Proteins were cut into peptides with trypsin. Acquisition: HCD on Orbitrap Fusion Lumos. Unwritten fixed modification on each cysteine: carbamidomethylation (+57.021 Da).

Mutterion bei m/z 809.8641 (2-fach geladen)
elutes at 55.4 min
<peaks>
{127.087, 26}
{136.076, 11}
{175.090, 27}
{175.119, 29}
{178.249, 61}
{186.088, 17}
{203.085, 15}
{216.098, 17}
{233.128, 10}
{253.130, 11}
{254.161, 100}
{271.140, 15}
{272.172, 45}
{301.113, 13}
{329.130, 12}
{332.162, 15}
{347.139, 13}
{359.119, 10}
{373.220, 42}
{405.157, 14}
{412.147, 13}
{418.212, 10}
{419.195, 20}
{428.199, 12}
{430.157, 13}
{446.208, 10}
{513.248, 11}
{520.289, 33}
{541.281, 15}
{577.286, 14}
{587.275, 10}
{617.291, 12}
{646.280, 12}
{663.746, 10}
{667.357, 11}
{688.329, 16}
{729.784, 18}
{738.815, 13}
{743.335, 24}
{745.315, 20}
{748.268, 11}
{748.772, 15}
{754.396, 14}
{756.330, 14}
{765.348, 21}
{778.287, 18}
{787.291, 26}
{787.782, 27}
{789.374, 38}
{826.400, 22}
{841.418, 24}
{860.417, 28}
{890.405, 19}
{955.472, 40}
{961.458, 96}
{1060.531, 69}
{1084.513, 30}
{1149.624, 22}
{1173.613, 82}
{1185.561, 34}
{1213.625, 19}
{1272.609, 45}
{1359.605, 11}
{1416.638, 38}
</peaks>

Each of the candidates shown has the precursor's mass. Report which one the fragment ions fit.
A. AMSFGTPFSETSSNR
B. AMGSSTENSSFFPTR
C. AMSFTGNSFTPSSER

AMGSSTENSSFFPTR, option B. Matched b and y ions: 3 for A, 14 for B and 3 for C.

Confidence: 0.99
Identified fragments: 175.119 [y1] | 373.220 [y3] | 520.289 [y4] | 667.357 [y5] | 754.396 [y6] | 841.418 [y7] | 955.472 [y8] | 1084.513 [y9] | 1185.561 [y10] | 1272.609 [y11] | 1359.605 [y12] | 1416.638 [y13] | 203.085 [b2] | 347.139 [b4] | 765.348 [y14-18(2+)] | 329.130 [b4-18] | 175.090 [a2]